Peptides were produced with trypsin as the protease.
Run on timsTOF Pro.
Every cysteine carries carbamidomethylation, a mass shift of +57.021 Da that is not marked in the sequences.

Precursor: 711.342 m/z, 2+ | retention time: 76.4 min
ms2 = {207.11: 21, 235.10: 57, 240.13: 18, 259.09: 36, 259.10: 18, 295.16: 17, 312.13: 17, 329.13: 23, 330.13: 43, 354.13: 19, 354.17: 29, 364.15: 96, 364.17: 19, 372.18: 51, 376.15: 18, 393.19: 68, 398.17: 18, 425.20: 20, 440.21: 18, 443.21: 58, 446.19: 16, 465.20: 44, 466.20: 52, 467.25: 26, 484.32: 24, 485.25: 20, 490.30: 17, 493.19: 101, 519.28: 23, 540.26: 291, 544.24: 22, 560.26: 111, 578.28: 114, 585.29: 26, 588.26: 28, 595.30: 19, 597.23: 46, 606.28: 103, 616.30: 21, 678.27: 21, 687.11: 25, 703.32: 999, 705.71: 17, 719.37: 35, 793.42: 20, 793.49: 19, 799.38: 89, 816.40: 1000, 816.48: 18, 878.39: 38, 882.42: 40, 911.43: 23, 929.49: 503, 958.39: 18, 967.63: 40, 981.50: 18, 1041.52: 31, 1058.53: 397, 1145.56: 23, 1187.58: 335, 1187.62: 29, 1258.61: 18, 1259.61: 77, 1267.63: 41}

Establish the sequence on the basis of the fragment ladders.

The precursor has m/z 711.342 and charge 2+, which gives a neutral mass of 1420.669 Da.

y-ion series, C-terminus onward, starting at 19.018 (water plus a proton):
y? 393.19: +374.17 = a stretch that the mass alone does not identify
y? 540.26: +147.07 = F
y? 703.32: +163.06 = Y
y? 816.40: +113.08 = L/I
y? 929.49: +113.09 = L/I
y? 1058.53: +129.04 = E
y? 1187.58: +129.05 = E
y? 1258.61: +71.03 = A
The whole peptide (MH+) lies 163.07 above the last y ion, matching Y

b ions: N-terminus first, starting mass one proton (1.007):
b2 235.10: +234.09 = a gap that could be A + Y, or F + S, or H + P
b3 364.15: +129.05 = E
b4 493.19: +129.04 = E
b5 606.28: +113.09 = L/I
b6 719.37: +113.09 = L/I
b7 882.42: +163.05 = Y

That gives YAEELLYF[374.17 Da]; these steps do not settle the rest. Leu and Ile weigh the same, so both are written L.

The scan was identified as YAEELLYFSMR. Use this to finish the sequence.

SMR accounts for the 374.17 gap (calc. 374.174).
Its calculated mass is 1420.670 Da, and the precursor gives 1420.669.

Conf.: firm, 99%
Annotated peaks:
393.19	y3+
540.26	y4+
703.32	y5+
816.40	y6+
929.49	y7+
1058.53	y8+
1187.58	y9+
1258.61	y10+
235.10	b2+
364.15	b3+
493.19	b4+
606.28	b5+
719.37	b6+
882.42	b7+
799.38	y6-NH3+
1041.52	y8-NH3+
585.29	y9-H2O++
588.26	b5-H2O+
207.11	a2+
465.20	a4+
578.28	a5+
259.09	int(EE)
330.13	int(AEE)
354.17	int(EEL-H2O)
372.18	int(EEL)
398.17	int(YFS)
443.21	int(AEEL)
519.28	int(ELLY)